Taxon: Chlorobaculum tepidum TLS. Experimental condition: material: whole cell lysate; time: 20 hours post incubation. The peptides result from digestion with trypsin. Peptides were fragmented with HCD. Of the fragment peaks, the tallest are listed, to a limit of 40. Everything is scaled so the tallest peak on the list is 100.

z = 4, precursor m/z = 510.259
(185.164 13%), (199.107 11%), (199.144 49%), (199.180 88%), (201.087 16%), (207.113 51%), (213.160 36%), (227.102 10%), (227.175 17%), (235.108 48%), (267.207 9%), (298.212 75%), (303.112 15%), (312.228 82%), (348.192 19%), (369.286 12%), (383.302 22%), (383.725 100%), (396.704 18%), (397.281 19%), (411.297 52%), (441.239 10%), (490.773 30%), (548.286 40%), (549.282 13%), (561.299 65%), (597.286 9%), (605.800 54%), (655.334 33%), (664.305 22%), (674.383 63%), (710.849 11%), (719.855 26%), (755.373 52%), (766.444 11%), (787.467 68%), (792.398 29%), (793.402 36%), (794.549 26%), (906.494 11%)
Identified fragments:
  199.180 a2
  227.175 b2
  303.112 int. NGM
  383.725 y6 2+
  441.239 y7 2+
  490.773 y8 2+
  548.286 y9 2+
  597.286 y10-NH3 2+
  605.800 y10 2+
  655.334 y11 2+
  710.849 y12-H2O 2+
  719.855 y12 2+
  755.373 y13 2+
  766.444 y6
Sequence: LINGMAEVDDVDHLANRR
Confidence: near certain, 99%
Formula: C84H140N28O29S
Calculated mass: 2037.0062 Da
Bond coverage: 9 of 17
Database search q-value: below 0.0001
Protein's organism: Chlorobaculum tepidum
Order not fixed by the main ion series: N3-M5, H13-R18